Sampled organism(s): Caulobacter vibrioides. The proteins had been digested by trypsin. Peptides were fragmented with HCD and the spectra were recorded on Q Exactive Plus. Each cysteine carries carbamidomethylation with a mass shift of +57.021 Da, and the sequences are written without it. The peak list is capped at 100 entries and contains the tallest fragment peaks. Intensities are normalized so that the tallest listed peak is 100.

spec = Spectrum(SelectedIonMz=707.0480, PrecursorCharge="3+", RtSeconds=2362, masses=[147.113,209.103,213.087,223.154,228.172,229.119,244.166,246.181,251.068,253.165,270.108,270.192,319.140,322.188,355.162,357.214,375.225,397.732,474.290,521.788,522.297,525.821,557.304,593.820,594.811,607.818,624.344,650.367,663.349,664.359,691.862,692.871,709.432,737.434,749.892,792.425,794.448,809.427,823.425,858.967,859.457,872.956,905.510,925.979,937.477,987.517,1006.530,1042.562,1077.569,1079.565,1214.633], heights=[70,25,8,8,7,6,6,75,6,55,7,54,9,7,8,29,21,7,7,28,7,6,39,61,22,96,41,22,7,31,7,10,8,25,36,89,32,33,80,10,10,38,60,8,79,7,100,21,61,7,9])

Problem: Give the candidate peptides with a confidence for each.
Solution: LRPGAEIGPDAHIGNFVEVK
How sure: high

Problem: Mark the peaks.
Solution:
| m/z | ion |
|---|---|
| 147.113 | y1 |
| 209.103 | internal-AH |
| 213.087 | internal-PD |
| 228.172 | y2-H2O |
| 229.119 | internal-VE |
| 246.181 | y2 |
| 253.165 | b2-NH3 |
| 270.108 | internal-GPD |
| 270.192 | b2 |
| 319.140 | internal-GNF |
| 322.188 | internal-AHI |
| 355.162 | internal-PGAE |
| 357.214 | y3-H2O |
| 375.225 | y3 |
| 397.732 | b8 2+ |
| 474.290 | y4 |
| 521.788 | y9 2+ |
| 557.304 | y10 2+ |
| 607.818 | b12 2+ |
| 624.344 | b6 |
| 663.349 | y12 2+ |
| 664.359 | b13 2+ |
| 691.862 | y13 2+ |
| 692.871 | b14 2+ |
| 709.432 | a7 |
| 737.434 | b7 |
| 749.892 | b15 2+ |
| 792.425 | y7 |
| 794.448 | b8 |
| 823.425 | b16 2+ |
| 872.956 | b17 2+ |
| 905.510 | y8 |
| 937.477 | b18 2+ |
| 1006.530 | b10 |
| 1042.562 | y9 |
| 1077.569 | b11 |
| 1214.633 | b12 |

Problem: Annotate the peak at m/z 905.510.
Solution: Identity of m/z 905.510: y8 - the last 8 residues (IGNFVEVK), charge 1+.